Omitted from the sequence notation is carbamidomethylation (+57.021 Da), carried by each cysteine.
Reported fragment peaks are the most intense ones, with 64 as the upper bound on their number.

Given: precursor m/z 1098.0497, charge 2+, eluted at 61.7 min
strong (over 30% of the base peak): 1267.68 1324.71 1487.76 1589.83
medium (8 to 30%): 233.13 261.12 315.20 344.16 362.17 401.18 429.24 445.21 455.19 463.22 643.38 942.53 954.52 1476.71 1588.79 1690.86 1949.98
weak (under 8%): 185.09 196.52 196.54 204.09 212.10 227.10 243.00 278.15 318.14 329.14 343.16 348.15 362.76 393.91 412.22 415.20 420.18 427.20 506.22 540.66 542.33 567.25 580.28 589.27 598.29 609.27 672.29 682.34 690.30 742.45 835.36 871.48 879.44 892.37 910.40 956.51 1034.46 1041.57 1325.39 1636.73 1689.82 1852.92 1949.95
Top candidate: SSAPYTTYGPEVAEVTINPAK, 99%
Modified residues: none | Calculated monoisotopic mass: 2194.0794 Da | Explained intensity: 63% | Backbone bonds with an ion: 13 of 20 | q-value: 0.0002 | From protein: Elongation factor 1-beta (SMACR_07431, A0A8S8ZQ80) | Organism: Sordaria macrospora | Observed mass: 2194.085 Da | Specificity: one end was not made by the enzyme | Stretches of unproven order: S1-A3, P10-V12, P19-K21
Interpreted peaks: 212.10 [NP internal] | 227.10 [PE internal] | 233.13 [PY-CO internal] | 261.12 [PY internal] | 315.20 [y3] | 318.14 [YGP internal] | 343.16 [b4] | 344.16 [PYT-H2O internal] | 362.17 [PYT internal] | 412.22 [y4-NH3] | 429.24 [y4] | 463.22 [PYTT internal] | 506.22 [b5] | 542.33 [y5] | 643.38 [y6] | 690.30 [b7-H2O] | 742.45 [y7] | 871.48 [y8] | 910.40 [b9-H2O] | 942.53 [y9] | 1267.68 [y12] | 1324.71 [y13] | 1487.76 [y14] | 1852.92 [y17] | 1949.98 [y18]

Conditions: Biological source: Sordaria macrospora. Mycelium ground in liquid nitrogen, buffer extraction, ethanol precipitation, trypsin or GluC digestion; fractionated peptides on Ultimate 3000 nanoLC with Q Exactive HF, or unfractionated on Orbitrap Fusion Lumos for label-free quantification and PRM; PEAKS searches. Experimental condition: strain: R19027 (wild type); genotype: wild type; genome: PRJNA391581; material: mycelium; time: 7 days; medium: BMM liquid medium; method: trypsin digestion, pH 8. Proteins were proteolysed with trypsin.